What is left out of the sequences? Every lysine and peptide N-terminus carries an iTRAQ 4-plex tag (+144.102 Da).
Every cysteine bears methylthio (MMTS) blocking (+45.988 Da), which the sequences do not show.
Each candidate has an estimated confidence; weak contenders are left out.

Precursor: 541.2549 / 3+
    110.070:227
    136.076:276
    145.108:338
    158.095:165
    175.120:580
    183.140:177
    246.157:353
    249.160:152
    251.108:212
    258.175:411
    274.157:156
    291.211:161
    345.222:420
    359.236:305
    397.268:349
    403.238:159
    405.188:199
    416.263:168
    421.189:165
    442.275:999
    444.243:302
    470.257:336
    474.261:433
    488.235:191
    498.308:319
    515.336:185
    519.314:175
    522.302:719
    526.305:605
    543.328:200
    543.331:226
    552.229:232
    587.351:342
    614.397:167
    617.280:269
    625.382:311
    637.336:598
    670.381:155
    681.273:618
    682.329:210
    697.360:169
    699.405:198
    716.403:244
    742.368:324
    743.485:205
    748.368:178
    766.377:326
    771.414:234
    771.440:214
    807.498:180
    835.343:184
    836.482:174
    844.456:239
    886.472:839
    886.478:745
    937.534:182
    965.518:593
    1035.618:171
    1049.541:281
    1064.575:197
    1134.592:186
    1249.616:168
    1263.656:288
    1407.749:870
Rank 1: M(+15.99)EMEPGAELALDR (more likely than not, 70%); else MEM(+15.99)EPGAELALDR (less likely, 25%)
Too few site-determining ions to place the modification firmly.
Source protein: Large ribosomal subunit protein bL21 (rplU, B5ELU4)
Taxon: Acidithiobacillus ferrooxidans
Fragment matches (best match): {"145.108": "whole tag", "158.095": "y1-NH3+", "175.120": "y1+", "403.238": "y3+", "421.189": "b2+", "474.261": "y4+", "552.229": "b3+", "587.351": "y5+", "681.273": "b4+", "716.403": "y6+", "835.343": "b6+", "844.456": "y8+"}

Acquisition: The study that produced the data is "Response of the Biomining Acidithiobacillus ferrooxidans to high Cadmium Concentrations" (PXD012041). Source organism: Acidithiobacillus ferrooxidans ATCC 53993. Conditions of this sample: strain: ATCC 53993; material: cells; itraq mix: control (114), adapted to 100 mM CdSO4 (115), 60 min shock in 75 mM CdSO4 (116). Digestion: trypsin. MS used: TripleTOF 5600.